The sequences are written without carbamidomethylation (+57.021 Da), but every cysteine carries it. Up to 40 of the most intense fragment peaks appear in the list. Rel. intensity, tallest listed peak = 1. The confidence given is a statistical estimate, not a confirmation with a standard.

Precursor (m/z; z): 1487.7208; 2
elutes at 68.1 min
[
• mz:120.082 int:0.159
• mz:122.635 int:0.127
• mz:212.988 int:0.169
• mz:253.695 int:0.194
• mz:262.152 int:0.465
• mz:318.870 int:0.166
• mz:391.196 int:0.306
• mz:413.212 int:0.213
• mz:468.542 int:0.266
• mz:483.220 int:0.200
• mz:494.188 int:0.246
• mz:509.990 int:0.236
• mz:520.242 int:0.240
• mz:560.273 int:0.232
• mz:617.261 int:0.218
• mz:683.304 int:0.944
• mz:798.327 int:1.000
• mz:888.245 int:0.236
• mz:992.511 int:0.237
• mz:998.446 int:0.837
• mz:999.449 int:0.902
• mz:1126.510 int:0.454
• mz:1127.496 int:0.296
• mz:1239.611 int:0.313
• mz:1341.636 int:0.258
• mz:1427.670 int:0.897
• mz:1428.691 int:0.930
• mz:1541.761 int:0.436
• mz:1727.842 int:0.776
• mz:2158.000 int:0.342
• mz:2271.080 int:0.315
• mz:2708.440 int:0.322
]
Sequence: ISETFQLDSNLGEISTLQSLDYEESR, probable, 90%
Elemental formula: C127H200N32O50 | Theoretical neutral mass: 2973.4091 Da | Matched intensity: 51% | Protein match: Protocadherin gamma-A5 (PCDHGA5, Q9Y5G8) | Protein positions: 288-313 | Order taken from the database: I1-I14, S15-L17, S19-L20, S25-R26
Marked peaks:
mz,ion
120.082,Imm-F
262.152,y2
391.196,y3
413.212,b4-H2O
520.242,y4
560.273,b5-H2O
683.304,y5
798.327,y6
998.446,y8
999.449,y8 M+1
1126.510,y9
1427.670,y12

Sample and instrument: The sample comes from Homo sapiens. Digestion: trypsin. The method of fragmentation was HCD.